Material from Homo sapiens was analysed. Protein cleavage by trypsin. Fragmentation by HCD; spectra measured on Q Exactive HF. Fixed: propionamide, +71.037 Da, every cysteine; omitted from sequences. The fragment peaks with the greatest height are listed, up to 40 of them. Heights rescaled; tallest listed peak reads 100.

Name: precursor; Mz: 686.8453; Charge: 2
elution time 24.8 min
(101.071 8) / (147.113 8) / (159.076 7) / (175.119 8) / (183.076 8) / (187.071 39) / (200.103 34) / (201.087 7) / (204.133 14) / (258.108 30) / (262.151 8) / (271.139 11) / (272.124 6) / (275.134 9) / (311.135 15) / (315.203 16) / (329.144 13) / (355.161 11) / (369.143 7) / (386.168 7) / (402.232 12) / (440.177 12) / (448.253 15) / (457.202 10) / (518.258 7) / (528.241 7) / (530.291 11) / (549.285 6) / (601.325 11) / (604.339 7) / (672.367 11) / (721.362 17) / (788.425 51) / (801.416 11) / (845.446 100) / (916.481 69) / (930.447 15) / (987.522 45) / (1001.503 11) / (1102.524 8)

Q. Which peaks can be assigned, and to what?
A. 101.07 is immonium Q, 159.08 is a(2), 175.12 is y(1), 183.08 is EA-H2O internal, 187.07 is b(2), 200.10 is AQ internal, 201.09 is EA internal, 258.11 is b(3), 262.15 is y(2), 271.14 is AQA internal, 311.14 is EAQ-H2O internal, 329.14 is EAQ internal, 369.14 is b(4)-NH3, 386.17 is b(4), 440.18 is b(5)-NH3, 448.25 is y(4), 457.20 is b(5), 528.24 is b(6), 530.29 is y(5)-NH3, 549.29 is y(12)-H2O^2, 604.34 is y(6), 788.43 is y(8), 845.45 is y(9), 916.48 is y(10), 987.52 is y(11)

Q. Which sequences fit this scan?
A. GEAQAAGPSGVSVSR, probability 99%
Further peaks fit a co-eluting peptide: GDVTAEEAAGASPAK, 2+, precursor 687.33. Ions: 147.11 is y(1), 272.12 is b(3), 315.20 is y(3), 402.23 is y(4), 601.33 is y(7), 672.37 is y(8), 930.45 is y(10)